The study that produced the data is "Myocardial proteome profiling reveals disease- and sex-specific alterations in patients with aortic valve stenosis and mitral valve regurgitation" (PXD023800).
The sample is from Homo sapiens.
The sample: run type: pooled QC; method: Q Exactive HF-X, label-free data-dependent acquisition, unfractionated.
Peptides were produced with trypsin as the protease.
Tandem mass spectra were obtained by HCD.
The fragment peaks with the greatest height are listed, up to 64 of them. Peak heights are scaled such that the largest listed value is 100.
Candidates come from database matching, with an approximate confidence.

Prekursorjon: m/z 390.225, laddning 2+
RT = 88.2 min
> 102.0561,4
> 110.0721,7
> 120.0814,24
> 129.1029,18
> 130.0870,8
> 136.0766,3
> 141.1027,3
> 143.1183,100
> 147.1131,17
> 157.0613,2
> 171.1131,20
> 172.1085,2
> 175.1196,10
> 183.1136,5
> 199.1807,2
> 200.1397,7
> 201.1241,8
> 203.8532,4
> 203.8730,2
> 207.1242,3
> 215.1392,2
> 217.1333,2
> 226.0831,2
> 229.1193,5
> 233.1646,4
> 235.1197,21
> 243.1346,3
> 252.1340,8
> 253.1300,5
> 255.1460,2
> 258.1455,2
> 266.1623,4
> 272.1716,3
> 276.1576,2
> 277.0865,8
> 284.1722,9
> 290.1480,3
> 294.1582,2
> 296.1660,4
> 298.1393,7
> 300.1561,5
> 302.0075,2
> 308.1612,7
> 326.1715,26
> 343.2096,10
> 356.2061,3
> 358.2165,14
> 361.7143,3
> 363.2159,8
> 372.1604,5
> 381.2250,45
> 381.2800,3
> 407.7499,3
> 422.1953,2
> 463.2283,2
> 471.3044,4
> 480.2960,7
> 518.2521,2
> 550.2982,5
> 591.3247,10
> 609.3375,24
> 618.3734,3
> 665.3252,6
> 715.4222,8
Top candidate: GIEVPHK - 0.99
Mods: none
Formula: C35H58N10O10
Matched intensity: 67%
Backbone bonds with an ion: 6 of 6
Protein: Sarcalumenin (SRL, Q86TD4)
Species: Homo sapiens
Specificity: one end was not made by the enzyme
Residues whose order the peaks leave open: none
Fragment matches:
> 102.0561,4 E immonium
> 110.0721,7 H immonium
> 120.0814,24 none
> 129.1029,18 y1-H2O
> 130.0870,8 y1-NH3
> 136.0766,3 none
> 141.1027,3 none
> 143.1183,100 a2
> 147.1131,17 y1
> 157.0613,2 none
> 171.1131,20 b2
> 172.1085,2 none
> 175.1196,10 none
> 183.1136,5 none
> 199.1807,2 none
> 200.1397,7 none
> 201.1241,8 int. EV-CO
> 203.8532,4 none
> 203.8730,2 none
> 207.1242,3 int. PH-CO
> 215.1392,2 int. IE-CO
> 217.1333,2 none
> 226.0831,2 none
> 229.1193,5 int. EV
> 233.1646,4 none
> 235.1197,21 int. PH
> 243.1346,3 int. IE
> 252.1340,8 none
> 253.1300,5 none
> 255.1460,2 none
> 258.1455,2 none
> 266.1623,4 y2-H2O
> 272.1716,3 none
> 276.1576,2 none
> 277.0865,8 none
> 284.1722,9 y2
> 290.1480,3 none
> 294.1582,2 none
> 296.1660,4 y5-H2O^2
> 298.1393,7 none
> 300.1561,5 b3
> 302.0075,2 none
> 308.1612,7 int. EVP-H2O
> 326.1715,26 int. EVP
> 343.2096,10 none
> 356.2061,3 none
> 358.2165,14 none
> 361.7143,3 y6^2
> 363.2159,8 y3-H2O
> 372.1604,5 none
> 381.2250,45 y3
> 381.2800,3 none
> 407.7499,3 none
> 422.1953,2 none
> 463.2283,2 int. EVPH
> 471.3044,4 none
> 480.2960,7 y4
> 518.2521,2 none
> 550.2982,5 none
> 591.3247,10 y5-H2O
> 609.3375,24 y5
> 618.3734,3 none
> 665.3252,6 none
> 715.4222,8 none